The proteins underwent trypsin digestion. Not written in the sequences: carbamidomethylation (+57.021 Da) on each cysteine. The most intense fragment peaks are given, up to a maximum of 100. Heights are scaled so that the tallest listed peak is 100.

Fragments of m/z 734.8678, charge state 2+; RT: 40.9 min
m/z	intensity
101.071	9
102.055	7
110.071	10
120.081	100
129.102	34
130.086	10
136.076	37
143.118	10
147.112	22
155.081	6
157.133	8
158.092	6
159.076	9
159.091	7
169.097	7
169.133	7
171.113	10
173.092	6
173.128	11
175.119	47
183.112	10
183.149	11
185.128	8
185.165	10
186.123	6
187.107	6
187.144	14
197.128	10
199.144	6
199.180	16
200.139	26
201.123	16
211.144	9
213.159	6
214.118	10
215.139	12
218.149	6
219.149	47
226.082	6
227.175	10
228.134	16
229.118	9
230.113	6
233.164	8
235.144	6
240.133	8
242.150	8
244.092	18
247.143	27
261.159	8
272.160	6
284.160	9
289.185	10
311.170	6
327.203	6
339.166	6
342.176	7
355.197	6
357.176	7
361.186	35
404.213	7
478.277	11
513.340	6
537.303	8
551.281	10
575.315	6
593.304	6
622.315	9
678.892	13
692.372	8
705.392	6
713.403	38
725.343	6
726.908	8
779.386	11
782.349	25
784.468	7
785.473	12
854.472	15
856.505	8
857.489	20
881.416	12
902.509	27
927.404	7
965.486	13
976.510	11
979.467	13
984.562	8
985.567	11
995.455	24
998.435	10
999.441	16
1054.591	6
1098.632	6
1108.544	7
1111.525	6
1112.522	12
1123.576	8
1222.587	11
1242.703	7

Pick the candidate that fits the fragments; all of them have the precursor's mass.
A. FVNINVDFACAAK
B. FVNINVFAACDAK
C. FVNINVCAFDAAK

Choice C, FVNINVCAFDAAK. Match counts for b and y ions: 10 for A, 10 for B and 13 for C.

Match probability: 99%
What each peak is: 120.081 = immonium F, 219.149 = a2, 361.186 = b3, 129.102 = y1-H2O, 247.143 = b2, 200.139 = y2-H2O, 782.349 = y7, 995.455 = y9, 147.112 = y1, 201.123 = y2-NH3, 881.416 = y8, 1222.587 = y11, 551.281 = y5, 289.185 = y3, 130.086 = y1-NH3, 622.315 = y6, 342.176 = int. NIN, 404.213 = y4, 1108.544 = y10, 327.203 = int. VNI, 272.160 = y3-NH3, 218.149 = y2